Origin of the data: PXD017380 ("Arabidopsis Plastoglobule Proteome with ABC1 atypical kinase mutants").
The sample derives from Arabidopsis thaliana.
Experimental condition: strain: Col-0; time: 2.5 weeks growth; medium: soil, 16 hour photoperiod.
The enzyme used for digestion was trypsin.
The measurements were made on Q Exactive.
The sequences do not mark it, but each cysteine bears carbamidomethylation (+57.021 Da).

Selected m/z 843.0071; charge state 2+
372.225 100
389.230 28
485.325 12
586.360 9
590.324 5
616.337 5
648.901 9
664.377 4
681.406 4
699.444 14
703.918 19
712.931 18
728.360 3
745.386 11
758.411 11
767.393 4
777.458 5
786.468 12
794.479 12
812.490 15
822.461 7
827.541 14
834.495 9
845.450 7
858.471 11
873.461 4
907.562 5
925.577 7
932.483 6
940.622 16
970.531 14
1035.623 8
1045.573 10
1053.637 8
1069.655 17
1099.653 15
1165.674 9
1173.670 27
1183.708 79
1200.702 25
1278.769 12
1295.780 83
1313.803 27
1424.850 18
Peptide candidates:
1. LFQLNELKLTIPQK | 99%
Mods: none; Chemical formula: C79H133N19O21; Theoretical neutral mass: 1683.9923 Da; Matched intensity: 72%; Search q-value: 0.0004
Fragment matches:
372.225 100 y3
389.230 28 none
485.325 12 none
586.360 9 y5
590.324 5 none
616.337 5 b5
648.901 9 y11 2+
664.377 4 none
681.406 4 none
699.444 14 y6
703.918 19 y12-H2O 2+
712.931 18 y12 2+
728.360 3 b6-NH3
745.386 11 b6
758.411 11 none
767.393 4 none
777.458 5 y13-H2O 2+
786.468 12 y13 2+
794.479 12 none
812.490 15 none
822.461 7 none
827.541 14 y7
834.495 9 precursor-NH3 2+
845.450 7 none
858.471 11 b7
873.461 4 none
907.562 5 none
925.577 7 none
932.483 6 none
940.622 16 y8
970.531 14 none
1035.623 8 none
1045.573 10 none
1053.637 8 none
1069.655 17 y9
1099.653 15 b9
1165.674 9 none
1173.670 27 none
1183.708 79 y10
1200.702 25 b10
1278.769 12 y11-H2O
1295.780 83 b11-H2O
1313.803 27 b11
1424.850 18 y12